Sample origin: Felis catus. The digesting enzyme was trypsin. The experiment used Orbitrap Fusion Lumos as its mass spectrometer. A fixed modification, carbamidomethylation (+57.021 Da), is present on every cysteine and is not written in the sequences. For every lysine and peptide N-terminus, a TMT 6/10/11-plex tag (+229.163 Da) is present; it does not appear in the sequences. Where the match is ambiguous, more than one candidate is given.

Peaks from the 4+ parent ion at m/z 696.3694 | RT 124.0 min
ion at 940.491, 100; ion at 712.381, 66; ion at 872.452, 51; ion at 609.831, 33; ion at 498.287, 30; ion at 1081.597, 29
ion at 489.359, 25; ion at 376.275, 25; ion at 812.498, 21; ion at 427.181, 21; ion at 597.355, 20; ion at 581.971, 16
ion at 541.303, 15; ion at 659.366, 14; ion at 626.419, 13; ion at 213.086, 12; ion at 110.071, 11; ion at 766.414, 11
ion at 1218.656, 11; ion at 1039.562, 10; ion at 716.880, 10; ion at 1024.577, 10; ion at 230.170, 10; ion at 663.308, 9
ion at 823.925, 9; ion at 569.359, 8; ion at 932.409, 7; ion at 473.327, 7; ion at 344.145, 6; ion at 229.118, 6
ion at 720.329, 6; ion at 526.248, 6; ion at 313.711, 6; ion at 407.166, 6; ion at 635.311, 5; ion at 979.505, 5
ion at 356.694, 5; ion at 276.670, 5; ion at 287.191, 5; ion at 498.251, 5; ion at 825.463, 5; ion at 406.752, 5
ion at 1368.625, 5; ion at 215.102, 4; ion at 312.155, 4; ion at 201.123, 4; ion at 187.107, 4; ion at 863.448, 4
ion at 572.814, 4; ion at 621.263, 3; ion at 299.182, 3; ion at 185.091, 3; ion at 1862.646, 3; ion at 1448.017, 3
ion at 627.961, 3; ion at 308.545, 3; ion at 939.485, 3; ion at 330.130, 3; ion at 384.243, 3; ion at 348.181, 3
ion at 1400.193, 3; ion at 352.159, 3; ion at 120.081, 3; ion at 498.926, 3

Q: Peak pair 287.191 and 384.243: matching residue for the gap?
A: The gap comes to 97.052. The residue that fits is proline (P), residue mass 97.053.

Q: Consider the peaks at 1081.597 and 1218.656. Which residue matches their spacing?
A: Gap of 137.059 observed, consistent with residue mass 137.059 for histidine (H).

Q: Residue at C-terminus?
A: K, lysine.

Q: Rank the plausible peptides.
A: GPNVDIDVPDVDVHGPDWHLK, 99%

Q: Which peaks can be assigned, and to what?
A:
- 940.491: b7
- 712.381: b5
- 872.452: y13^2+
- 609.831: y8^2+
- 498.287: b3
- 1081.597: y7
- 489.359: y2
- 376.275: y1
- 812.498: y4
- 427.181: DVPD internal
- 597.355: b4
- 581.971: y13^3+
- 541.303: y7^2+
- 659.366: y9^2+
- 626.419: y3
- 213.086: PD internal
- 110.071: immonium H
- 766.414: y11^2+
- 1218.656: y8
- 1039.562: b8
- 716.880: y10^2+
- 1024.577: y6
- 230.170: cleaved tag
- 663.308: PDVDVH internal
- 823.925: y12^2+
- 569.359: a4
- 344.145: DID internal
- 229.118: DI internal
- 526.248: PDVDV internal
- 313.711: y3^2+
- 407.166: HGPD internal
- 979.505: y15^2+
- 287.191: b1
- 825.463: b6
- 406.752: y4^2+
- 215.102: VD internal
- 312.155: DVP internal
- 201.123: DI-28 internal
- 187.107: VD-28 internal
- 863.448: y13-18^2+
- 185.091: PD-28 internal
- 330.130: DVD internal
- 384.243: b2
- 352.159: DVH internal

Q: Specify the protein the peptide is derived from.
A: AHNAK nucleoprotein (AHNAK, A0ABI8ARF9), residues 4205 to 4225.

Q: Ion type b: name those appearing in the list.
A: b1, b2, b3, b4, b5, b6, b7 and b8.

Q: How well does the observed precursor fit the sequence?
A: The theoretical value, m/z 696.3696, yields a relative error of -0.2 ppm.